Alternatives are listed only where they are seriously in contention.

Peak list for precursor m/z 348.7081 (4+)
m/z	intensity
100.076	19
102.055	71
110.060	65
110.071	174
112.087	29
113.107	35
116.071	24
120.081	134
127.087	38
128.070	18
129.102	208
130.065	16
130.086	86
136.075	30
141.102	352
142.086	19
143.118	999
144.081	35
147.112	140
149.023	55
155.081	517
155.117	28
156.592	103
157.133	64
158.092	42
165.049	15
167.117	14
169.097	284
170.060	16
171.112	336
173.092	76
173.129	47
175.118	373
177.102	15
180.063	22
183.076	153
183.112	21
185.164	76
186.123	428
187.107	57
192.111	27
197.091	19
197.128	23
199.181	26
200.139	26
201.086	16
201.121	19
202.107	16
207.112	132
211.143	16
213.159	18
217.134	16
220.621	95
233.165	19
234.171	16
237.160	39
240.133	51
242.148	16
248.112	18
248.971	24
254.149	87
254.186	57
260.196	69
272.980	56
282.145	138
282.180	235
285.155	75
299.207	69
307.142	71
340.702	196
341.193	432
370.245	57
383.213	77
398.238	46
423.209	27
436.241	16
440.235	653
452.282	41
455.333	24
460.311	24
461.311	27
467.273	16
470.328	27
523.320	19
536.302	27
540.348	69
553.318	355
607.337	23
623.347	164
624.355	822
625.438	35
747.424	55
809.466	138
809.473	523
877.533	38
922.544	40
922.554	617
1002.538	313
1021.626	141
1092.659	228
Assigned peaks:
175.118: y1
156.592: y2++
383.213: y3
192.111: y3++
440.235: y4
220.621: y4++
553.318: y5
624.355: y6
809.473: y7
922.554: y8
1021.626: y9
1092.659: y10
201.086: b2
158.092: y1-NH3
423.209: y4-NH3
183.076: b2-H2O
282.145: b3-H2O
102.055: a1
173.092: a2
242.148: internal AVA
370.245: internal LK(+57.02)A
110.071: Imm-H
112.087: Imm-R-NH3
Sequence: EAVAVLK(+57.02)AIGAHR (0.75)

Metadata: Organism(s): Saccharomycopsis capsularis. Recorded for this sample: strain: NRRL Y-17639; genotype: tRNA-Leu(CAG) deletion; material: cells; treatment: sporulation condition; medium: YM agar; time: 24 days at 25 °C. The protease used was trypsin. The measurements were made on Q Exactive. Processing: isotope clusters collapsed and converted to charge 1; other peaks left as measured.